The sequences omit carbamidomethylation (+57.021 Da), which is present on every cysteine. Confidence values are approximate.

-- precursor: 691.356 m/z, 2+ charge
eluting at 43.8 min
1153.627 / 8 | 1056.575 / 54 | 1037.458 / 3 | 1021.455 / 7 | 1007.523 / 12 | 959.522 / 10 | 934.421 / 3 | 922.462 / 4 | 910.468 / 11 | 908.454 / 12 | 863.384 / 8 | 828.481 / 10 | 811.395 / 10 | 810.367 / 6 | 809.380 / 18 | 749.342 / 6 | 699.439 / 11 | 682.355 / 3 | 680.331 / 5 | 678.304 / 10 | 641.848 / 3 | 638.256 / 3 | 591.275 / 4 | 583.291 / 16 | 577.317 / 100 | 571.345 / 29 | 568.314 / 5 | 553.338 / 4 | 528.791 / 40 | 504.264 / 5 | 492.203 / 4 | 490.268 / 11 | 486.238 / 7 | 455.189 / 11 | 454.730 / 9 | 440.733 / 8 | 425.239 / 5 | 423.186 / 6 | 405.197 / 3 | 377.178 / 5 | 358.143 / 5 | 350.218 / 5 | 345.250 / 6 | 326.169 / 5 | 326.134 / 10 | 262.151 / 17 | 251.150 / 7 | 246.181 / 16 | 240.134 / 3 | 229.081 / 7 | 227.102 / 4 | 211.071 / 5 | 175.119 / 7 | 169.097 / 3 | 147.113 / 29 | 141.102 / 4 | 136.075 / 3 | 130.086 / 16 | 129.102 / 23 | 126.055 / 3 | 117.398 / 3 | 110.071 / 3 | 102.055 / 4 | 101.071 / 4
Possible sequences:
1. [+27.9949]-EAPPMEKPEVVK (0.85)
Organism: Homo sapiens; Neutral mass: 1380.697 Da; Stretches of unproven order: E1-A2, P8-E9
Peak assignments:
* 147.113 = y1 +K
* 246.181 = y2 +V
* 345.250 = y3 +V
* 571.345 = y5 +PE
* 699.439 = y6 +K
* 828.481 = y7 +E
* 959.522 = y8 +M
* 1056.575 = y9 +P
* 528.791 = y9²⁺
* 1153.627 = y10 +P
* 577.317 = y10²⁺
* 229.081 = b2 +[+27.9949]-EA
* 326.134 = b3 +P
* 423.186 = b4 +P
* 1037.458 = b9
* 129.102 = y1-H2O
* 130.086 = y1-NH3
* 553.338 = y5-H2O
* 568.314 = y10-H2O²⁺
* 211.071 = b2-H2O
* 682.355 = precursor-H2O²⁺
* 141.102 = AP-CO internal
* 169.097 = AP internal
* 227.102 = PE internal
* 326.169 = PEV internal
* 358.143 = PME internal
* 425.239 = PEVV internal
* 486.238 = PMEK internal
* 583.291 = PPMEK internal
* 102.055 = imm. E

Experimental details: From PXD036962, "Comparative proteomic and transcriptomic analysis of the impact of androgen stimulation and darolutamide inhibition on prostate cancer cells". The biological material was derived from Homo sapiens. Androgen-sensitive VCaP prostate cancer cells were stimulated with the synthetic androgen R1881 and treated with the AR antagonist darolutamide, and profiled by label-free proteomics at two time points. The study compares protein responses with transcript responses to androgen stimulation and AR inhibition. Experimental condition: strain: VCaP; material: prostate cancer cell line. Cleavage enzyme: trypsin. Instrument: Q Exactive Plus; fragmentation: HCD.